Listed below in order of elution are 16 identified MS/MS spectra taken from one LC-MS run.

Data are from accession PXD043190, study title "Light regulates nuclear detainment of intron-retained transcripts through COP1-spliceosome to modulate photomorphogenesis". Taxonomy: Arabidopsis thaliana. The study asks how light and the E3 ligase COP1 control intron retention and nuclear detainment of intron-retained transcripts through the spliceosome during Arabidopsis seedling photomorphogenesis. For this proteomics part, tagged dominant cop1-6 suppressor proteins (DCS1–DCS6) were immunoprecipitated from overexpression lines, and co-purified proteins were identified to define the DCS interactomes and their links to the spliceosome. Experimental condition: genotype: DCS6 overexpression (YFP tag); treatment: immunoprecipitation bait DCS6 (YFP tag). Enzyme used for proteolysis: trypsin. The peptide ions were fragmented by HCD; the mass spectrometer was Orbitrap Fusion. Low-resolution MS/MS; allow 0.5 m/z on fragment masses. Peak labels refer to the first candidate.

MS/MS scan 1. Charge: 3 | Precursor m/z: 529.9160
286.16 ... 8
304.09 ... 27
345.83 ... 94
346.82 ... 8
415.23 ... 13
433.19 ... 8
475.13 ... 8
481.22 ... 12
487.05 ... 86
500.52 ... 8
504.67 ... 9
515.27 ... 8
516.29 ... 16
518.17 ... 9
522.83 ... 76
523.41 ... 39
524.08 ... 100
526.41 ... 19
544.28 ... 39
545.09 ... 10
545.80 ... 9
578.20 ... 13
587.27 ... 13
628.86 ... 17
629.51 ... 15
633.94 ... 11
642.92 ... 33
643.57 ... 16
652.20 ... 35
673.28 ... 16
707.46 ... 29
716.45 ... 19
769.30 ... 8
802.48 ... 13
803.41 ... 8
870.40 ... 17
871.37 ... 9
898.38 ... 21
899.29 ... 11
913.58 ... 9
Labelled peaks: y2 at 304.09, y5^2 at 345.83, b3 at 415.23, y3 at 433.19, y11^3 at 487.05, b8^2 at 500.52, a4 at 516.29, y8^2 at 522.83, precursor-H2O^3 at 524.08, b4 at 544.28, b4 isotope at 545.09, b9^2 or y9-H2O^2 at 578.20, y9^2 at 587.27, b10-H2O^2 at 633.94, b10^2 at 642.92, y10^2 at 652.20, y5-NH3 at 673.28, b11^2 at 707.46, b6 at 769.30, b7 at 898.38, b7 isotope at 899.29
Peptide: EREEPQETREER
Est. probability: 99%
Intensity explained: 73%
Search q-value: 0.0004
Residues the ladder does not order: P5-Q6

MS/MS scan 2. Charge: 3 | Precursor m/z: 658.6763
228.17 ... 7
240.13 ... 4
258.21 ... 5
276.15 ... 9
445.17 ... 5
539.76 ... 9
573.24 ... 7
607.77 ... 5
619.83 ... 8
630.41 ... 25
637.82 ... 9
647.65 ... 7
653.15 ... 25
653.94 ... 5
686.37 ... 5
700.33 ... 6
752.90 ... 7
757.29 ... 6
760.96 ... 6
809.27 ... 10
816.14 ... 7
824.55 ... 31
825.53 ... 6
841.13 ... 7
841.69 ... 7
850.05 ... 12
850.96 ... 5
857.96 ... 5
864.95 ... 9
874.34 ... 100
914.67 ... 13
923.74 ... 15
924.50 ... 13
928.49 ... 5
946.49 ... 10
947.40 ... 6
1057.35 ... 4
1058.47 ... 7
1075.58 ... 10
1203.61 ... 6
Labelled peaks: b2 at 228.17, y2 at 276.15, y5 at 630.41, y11^2 at 637.82, b7 at 700.33, y15^2 at 824.55, b16-H2O^2 at 841.13, b16^2 at 850.05, y16-H2O^2 at 864.95, y16^2 at 874.34, b17^2 or y17-H2O^2 at 914.67, y17^2 at 923.74, y8-H2O at 928.49, y8 at 946.49, y8 isotope at 947.40, y9 at 1075.58, y10 at 1203.61
Peptide: KVVGSDNAQESTKPKEEK
Est. probability: 99%
Intensity explained: 63%
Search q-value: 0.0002
Residues the ladder does not order: G4-N7, S11-K13, P14-E16, E17-K18

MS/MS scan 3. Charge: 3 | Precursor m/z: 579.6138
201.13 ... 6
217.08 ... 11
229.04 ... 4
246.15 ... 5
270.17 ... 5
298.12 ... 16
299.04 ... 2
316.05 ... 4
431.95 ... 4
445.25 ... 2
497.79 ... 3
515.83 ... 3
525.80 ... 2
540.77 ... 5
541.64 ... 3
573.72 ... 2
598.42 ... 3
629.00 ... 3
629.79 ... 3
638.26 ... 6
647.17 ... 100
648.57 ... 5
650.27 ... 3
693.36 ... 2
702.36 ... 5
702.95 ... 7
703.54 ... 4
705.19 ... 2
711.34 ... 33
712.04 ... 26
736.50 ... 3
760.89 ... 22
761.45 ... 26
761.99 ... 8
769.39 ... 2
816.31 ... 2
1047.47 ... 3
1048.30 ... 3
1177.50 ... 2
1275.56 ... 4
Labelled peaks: b2 at 217.08, y2-NH3 at 229.04, y2 at 246.15, b3-H2O at 298.12, b3 at 316.05, b4 at 445.25, y10^2 at 540.77, precursor-H2O^3 at 573.72, y11^2 at 598.42, y12^2 at 647.17, y13-H2O^2 at 702.36, y13^2 at 711.34, y7 at 736.50, y14^2 at 760.89, y12-NH3 at 1275.56
Peptide: DTVEPDRTSSSTSQVK
Est. probability: 90%
Intensity explained: 62%
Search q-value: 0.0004
Residues the ladder does not order: D1-T2, R7-S9, S10-Q14, V15-K16

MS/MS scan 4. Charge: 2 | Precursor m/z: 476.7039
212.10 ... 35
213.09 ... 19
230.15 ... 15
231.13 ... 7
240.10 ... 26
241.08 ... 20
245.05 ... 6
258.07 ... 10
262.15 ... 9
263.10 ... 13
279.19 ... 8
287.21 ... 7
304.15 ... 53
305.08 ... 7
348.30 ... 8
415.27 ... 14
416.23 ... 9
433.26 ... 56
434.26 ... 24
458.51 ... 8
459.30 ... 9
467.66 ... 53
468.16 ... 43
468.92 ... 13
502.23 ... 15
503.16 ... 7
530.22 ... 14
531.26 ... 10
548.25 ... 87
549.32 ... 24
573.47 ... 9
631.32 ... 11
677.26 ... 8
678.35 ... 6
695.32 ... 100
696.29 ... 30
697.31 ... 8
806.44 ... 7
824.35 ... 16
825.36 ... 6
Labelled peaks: a2 at 230.15, b2-H2O at 240.10, b2 at 258.07, y2-NH3 at 287.21, y2 at 304.15, y5^2 at 348.30, y3-H2O at 415.27, y3 at 433.26, precursor-H2O^2 at 467.66, b4-H2O at 502.23, y4-H2O at 530.22, y4 at 548.25, y4 isotope at 549.32, b5-H2O at 631.32, y5-H2O at 677.26, y5 at 695.32, y5 isotope at 696.29, y6-H2O at 806.44, y6 at 824.35, y6 isotope at 825.36
Peptide: QEFDEER
Est. probability: 99%
Intensity explained: 67%
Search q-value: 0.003
Residues the ladder does not order: E6-R7

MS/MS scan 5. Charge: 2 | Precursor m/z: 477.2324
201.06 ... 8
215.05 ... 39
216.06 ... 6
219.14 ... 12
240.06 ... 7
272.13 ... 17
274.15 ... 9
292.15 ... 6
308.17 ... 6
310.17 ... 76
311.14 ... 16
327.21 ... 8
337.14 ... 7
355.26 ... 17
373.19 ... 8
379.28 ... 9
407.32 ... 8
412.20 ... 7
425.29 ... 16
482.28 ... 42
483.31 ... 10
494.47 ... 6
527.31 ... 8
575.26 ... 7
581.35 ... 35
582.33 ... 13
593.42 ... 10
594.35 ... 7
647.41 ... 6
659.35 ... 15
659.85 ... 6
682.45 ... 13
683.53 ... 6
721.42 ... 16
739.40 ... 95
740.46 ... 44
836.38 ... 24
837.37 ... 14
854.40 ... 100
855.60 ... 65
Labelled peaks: b2 at 215.05, b3 at 272.13, y2-H2O at 292.15, y2 at 310.17, b4-H2O at 355.26, b4 at 373.19, y3-H2O at 407.32, y3 at 425.29, y4 at 482.28, y4 isotope at 483.31, y5 at 581.35, y5 isotope at 582.33, y6 at 682.45, y6 isotope at 683.53, y7-H2O at 721.42, y7 at 739.40, y7 isotope at 740.46, y8-H2O at 836.38, y8 at 854.40, y8 isotope at 855.60
Peptide: VDGTVGDYK
Est. probability: 99%
Intensity explained: 79%
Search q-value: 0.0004
Residues the ladder does not order: Y8-K9

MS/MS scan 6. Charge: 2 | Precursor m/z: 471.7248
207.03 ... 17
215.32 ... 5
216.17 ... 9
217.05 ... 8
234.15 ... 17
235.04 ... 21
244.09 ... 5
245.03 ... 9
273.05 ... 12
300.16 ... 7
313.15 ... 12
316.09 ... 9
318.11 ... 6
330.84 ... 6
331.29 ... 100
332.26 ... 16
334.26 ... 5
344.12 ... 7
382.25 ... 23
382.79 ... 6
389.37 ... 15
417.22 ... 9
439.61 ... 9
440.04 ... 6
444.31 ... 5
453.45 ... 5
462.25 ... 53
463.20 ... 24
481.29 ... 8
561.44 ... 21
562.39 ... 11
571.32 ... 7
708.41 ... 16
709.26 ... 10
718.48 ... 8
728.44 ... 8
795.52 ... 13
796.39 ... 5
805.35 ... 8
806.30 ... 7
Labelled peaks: a2 at 207.03, y2-H2O at 216.17, y2 at 234.15, b2 at 235.04, y3-H2O at 313.15, y3 at 331.29, b3 at 382.25, y4-H2O at 444.31, y4 at 462.25, b4 at 481.29, y5 at 561.44, y6 at 708.41, y7 at 795.52
Peptide: M[Oxidation]SFVMPSK
Est. probability: 99%
Intensity explained: 57%
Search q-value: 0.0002
Residues the ladder does not order: S7-K8

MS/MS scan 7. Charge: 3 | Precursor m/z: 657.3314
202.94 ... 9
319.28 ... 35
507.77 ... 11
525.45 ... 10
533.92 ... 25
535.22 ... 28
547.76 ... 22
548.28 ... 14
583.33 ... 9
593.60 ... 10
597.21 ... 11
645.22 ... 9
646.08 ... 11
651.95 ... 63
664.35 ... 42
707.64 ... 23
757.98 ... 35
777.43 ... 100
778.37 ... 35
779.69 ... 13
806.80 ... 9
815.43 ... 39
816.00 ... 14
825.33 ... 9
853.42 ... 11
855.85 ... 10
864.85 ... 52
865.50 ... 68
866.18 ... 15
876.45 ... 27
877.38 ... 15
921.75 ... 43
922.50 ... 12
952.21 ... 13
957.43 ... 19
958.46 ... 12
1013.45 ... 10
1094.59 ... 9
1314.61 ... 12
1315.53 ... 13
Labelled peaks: y3 at 319.28, y5 at 535.22, b10^2 at 547.76, y11^2 or b17-H2O^3 at 593.60, b11^2 at 597.21, y6 at 664.35, y13^2 at 707.64, y14^2 at 757.98, y7 at 777.43, y7 isotope at 778.37, y15^2 at 815.43, y16^2 at 864.85, y8 at 876.45, y8 isotope at 877.38, y17^2 at 921.75, b9 at 957.43, b9 isotope at 958.46, y9 at 1013.45, b10 at 1094.59, y12 at 1314.61
Peptide: KIVDTVEGDHVLETDSGR
Est. probability: 99%
Intensity explained: 63%
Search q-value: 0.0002
Residues the ladder does not order: E7-D9, T14-D15, S16-R18

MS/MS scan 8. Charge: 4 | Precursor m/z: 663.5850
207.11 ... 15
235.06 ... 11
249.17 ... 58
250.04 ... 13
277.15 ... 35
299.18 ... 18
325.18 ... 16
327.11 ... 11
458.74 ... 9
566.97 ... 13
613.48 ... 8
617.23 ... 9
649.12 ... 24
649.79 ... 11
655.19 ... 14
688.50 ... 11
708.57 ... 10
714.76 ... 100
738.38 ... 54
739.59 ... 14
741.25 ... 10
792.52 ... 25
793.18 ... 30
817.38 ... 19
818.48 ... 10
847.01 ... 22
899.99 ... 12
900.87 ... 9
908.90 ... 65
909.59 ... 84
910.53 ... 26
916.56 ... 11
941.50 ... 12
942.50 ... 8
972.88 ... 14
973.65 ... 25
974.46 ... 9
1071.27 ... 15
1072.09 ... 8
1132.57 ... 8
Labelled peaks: a2 at 249.17, b2 at 277.15, y7^2 at 458.74, y9^2 at 566.97, y10^2 at 617.23, y16^3 at 649.12, y5 at 688.50, y18^3 at 714.76, y19^3 at 738.38, y20^3 at 792.52, y6 at 817.38, y21^3 at 847.01, y15-H2O^2 at 899.99, y15^2 at 908.90, y7 at 916.56, y16^2 at 972.88, y18^2 at 1071.27, y9 at 1132.57
Peptide: IYYAPVKPLEEDTSEVEQQKER
Est. probability: 99%
Intensity explained: 58%
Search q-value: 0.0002
Residues the ladder does not order: P5-V6, P8-D12, S14-E15, Q18-R22

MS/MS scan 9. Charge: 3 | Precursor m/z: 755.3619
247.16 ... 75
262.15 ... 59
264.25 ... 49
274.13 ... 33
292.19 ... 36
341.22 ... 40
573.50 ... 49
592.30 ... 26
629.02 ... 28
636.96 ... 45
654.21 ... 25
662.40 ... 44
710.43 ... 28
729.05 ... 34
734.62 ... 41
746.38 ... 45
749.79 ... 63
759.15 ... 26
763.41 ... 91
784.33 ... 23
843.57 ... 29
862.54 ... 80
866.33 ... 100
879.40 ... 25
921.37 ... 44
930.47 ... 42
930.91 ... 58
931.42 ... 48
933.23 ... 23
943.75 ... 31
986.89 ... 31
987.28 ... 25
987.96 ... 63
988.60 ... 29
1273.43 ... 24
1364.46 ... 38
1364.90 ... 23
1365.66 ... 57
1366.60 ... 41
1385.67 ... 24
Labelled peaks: y2 at 262.15, a2 at 264.25, b2-H2O at 274.13, b2 at 292.19, y6 or b6 at 662.40, b7-NH3 or y7-NH3 at 746.38, precursor-H2O^3 at 749.79, y7 or b7 at 763.41, y8 at 862.54, y16^2 at 866.33, y17^2 at 930.91, y18^2 at 986.89, y12 at 1364.90, b12-NH3 at 1385.67
Peptide: QYIEGATHPEYIVTADDVDK
Est. probability: 90%
Intensity explained: 43%
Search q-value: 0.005
Residues the ladder does not order: Q1-Y2, G5-H8, P9-I12, V13-V18, D19-K20

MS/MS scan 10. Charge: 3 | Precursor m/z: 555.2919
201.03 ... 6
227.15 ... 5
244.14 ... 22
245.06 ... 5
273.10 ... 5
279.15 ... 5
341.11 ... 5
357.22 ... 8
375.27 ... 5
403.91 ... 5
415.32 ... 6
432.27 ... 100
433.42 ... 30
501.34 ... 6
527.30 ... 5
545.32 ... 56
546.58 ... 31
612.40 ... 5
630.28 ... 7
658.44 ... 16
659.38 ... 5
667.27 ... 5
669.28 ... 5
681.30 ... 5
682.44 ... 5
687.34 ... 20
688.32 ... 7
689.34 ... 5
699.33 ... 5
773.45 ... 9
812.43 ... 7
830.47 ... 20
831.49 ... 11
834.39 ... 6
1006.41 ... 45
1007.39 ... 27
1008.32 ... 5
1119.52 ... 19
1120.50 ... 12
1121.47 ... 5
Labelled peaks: b2-NH3 at 227.15, b2 at 244.14, y5^2 at 273.10, y3 at 375.27, y4-NH3 at 415.32, y4 at 432.27, y4 isotope at 433.42, b5 at 501.34, y5-H2O at 527.30, y5 at 545.32, b6 at 630.28, y6 at 658.44, b7-H2O at 669.28, b7 at 687.34, b7 isotope at 688.32, y7 at 773.45, y8-H2O at 812.43, y8 at 830.47, y8 isotope at 831.49, b8 at 834.39, b10 at 1006.41, b10 isotope at 1007.39, b11 at 1119.52, b11 isotope at 1120.50
Peptide: KDLGSEGFGDLLGSIR
Est. probability: 99%
Intensity explained: 80%
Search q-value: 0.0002
Residues the ladder does not order: K1-D2, L3-S5, S14-R16

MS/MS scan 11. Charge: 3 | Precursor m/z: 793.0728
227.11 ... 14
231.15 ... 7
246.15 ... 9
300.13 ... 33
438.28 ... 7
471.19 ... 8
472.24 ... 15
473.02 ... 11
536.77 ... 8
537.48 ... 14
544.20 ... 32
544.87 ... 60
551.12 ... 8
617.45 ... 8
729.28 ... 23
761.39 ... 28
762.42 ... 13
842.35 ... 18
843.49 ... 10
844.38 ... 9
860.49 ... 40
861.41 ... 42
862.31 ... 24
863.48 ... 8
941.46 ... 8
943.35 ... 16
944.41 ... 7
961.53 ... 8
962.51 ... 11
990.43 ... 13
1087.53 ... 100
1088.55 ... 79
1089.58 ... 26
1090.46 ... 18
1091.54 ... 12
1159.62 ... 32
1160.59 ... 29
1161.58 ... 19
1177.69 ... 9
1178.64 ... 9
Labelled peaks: y2 at 246.15, y4-NH3 at 471.19, b10-H2O^2 at 536.77, y9^2 at 544.20, b5 at 551.12, y5 at 617.45, b7 at 761.39, b7 isotope at 762.42, b8 at 860.49, y7 at 861.41, y7 isotope at 862.31, b9 at 961.53, y8 at 990.43, y9 at 1087.53, y9 isotope at 1088.55, b11-H2O at 1159.62, b11-H2O isotope at 1160.59, b11 at 1177.69
Peptide: LPNPEPIVTESLPEEDEEIVK
Est. probability: 99%
Intensity explained: 58%
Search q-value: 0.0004
Residues the ladder does not order: L1-E5, P6-I7, E10-S11, E15-D16, E17-I19, V20-K21

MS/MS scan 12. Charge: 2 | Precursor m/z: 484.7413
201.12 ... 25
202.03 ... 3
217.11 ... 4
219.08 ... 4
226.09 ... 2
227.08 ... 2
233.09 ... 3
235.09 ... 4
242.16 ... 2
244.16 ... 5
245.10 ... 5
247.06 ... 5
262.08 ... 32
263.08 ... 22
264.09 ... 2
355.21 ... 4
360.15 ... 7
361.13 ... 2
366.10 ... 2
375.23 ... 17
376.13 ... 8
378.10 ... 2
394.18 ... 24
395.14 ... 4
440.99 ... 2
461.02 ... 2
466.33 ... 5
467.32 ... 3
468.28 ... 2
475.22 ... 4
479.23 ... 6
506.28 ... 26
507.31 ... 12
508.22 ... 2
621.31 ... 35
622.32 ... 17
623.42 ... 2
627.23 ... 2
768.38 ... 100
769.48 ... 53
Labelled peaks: b2 at 201.12, y2-H2O at 244.16, y2 at 262.08, y3 at 375.23, y4 at 506.28, y5 at 621.31, y5 isotope at 622.32, y6 at 768.38, y6 isotope at 769.48
Peptide: SLFDMLDK
Est. probability: 99%
Intensity explained: 67%
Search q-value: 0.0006
Residues the ladder does not order: S1-L2, D7-K8

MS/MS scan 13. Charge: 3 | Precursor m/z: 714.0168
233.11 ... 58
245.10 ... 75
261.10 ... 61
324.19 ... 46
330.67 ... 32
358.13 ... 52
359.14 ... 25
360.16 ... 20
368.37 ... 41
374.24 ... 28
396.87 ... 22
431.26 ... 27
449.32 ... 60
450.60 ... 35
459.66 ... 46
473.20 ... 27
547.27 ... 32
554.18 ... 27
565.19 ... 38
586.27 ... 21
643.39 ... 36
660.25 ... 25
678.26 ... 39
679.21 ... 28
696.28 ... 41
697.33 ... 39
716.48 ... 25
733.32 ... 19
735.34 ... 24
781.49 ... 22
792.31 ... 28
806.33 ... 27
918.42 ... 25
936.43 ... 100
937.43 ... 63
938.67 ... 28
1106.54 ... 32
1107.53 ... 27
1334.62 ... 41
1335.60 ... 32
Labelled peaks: b3 at 324.19, b8^2 at 368.37, b9^2 at 396.87, y4-H2O at 431.26, y4 at 449.32, b11-H2O^2 at 459.66, b6-H2O at 547.27, b13^2 at 554.18, b6 at 565.19, b7-H2O at 660.25, b7 at 678.26, b16^2 at 716.48, b8 at 735.34, b9 at 792.31, y7 at 806.33, b11-H2O at 918.42, b11 at 936.43, b11 isotope at 937.43, b13 at 1106.54, b13 isotope at 1107.53, b15 at 1334.62, b15 isotope at 1335.60
Peptide: HADPGSLGGSGLGLDPM[Oxidation]LPYLG
Est. probability: 90%
Intensity explained: 56%
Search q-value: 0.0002
Residues the ladder does not order: H1-D3, P4-S6, S10-G11, L12-G13, L14-D15, M17-L18, P19-G22

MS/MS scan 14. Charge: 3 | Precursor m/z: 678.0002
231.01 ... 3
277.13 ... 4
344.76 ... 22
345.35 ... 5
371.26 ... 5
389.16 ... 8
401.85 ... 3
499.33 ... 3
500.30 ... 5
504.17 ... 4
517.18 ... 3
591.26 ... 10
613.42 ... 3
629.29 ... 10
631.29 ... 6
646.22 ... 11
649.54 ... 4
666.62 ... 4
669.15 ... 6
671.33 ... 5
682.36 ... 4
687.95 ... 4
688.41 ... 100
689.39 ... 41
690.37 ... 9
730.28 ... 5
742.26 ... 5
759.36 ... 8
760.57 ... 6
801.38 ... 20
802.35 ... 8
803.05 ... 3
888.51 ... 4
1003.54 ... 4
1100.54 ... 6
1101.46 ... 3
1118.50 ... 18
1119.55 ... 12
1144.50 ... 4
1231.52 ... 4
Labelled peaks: y6^2 at 344.76, b3-H2O at 371.26, b3 at 389.16, b4-H2O at 499.33, b4-NH3 at 500.30, y4 at 504.17, b4 at 517.18, y5 at 591.26, b5-NH3 at 629.29, b5 at 646.22, y6 at 688.41, y6 isotope at 689.39, b6-NH3 at 742.26, b6 at 759.36, y7 at 801.38, y7 isotope at 802.35, b7 at 888.51, b8 at 1003.54, b9-H2O at 1100.54, b9 at 1118.50, b9 isotope at 1119.55, y10 at 1144.50, b10 at 1231.52
Peptide: QFIQELEDDILPSEAER
Est. probability: 99%
Intensity explained: 80%
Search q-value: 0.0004
Residues the ladder does not order: Q1-I3, E14-R17

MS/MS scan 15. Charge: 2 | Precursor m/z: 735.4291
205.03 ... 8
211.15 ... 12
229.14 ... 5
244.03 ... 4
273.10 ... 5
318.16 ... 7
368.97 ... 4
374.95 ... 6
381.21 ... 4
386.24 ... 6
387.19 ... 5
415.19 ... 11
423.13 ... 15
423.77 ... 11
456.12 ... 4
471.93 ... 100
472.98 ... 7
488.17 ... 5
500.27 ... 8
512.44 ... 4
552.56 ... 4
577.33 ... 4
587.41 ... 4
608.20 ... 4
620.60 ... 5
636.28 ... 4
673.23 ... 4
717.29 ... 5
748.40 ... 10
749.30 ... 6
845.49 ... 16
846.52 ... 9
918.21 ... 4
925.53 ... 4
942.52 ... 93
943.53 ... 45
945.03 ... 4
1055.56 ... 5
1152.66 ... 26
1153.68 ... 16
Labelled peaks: b2 at 205.03, b3 at 318.16, b4 at 415.19, y7^2 at 423.13, y8^2 at 471.93, y4 at 488.17, a5 at 500.27, y6 at 748.40, y6 isotope at 749.30, y7 at 845.49, y7 isotope at 846.52, y8-NH3 at 925.53, y8 at 942.52, y8 isotope at 943.53, y9 at 1055.56, y10 at 1152.66, y10 isotope at 1153.68
Peptide: FGLPLPPPYLSLR
Est. probability: 99%
Intensity explained: 77%
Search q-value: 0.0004
Residues the ladder does not order: F1-G2, P8-Y9, L10-R13

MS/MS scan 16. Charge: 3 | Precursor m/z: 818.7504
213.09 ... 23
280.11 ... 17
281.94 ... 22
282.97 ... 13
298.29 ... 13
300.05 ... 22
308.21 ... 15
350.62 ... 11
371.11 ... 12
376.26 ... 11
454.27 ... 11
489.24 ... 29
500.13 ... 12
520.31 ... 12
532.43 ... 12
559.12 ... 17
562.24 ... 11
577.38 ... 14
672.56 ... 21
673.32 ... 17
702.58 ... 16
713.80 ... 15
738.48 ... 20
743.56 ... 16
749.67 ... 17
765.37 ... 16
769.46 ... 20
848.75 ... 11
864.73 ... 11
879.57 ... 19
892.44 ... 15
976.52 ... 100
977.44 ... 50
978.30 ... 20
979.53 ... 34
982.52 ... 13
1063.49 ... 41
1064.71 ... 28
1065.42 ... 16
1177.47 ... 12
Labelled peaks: b2 at 213.09, y9^2 or y4-H2O at 532.43, y13^2 at 738.48, b7 at 769.46, y7 at 879.57, y16^2 at 892.44, y8 at 976.52, y8 isotope at 977.44, b9 at 979.53, y9 at 1063.49
Peptide: IVQDDTPPIPDSLSPDITDFLR
Est. probability: 90%
Intensity explained: 41%
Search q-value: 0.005
Residues the ladder does not order: I1-V2, Q3-T6, P8-I9, P10-L13, D16-R22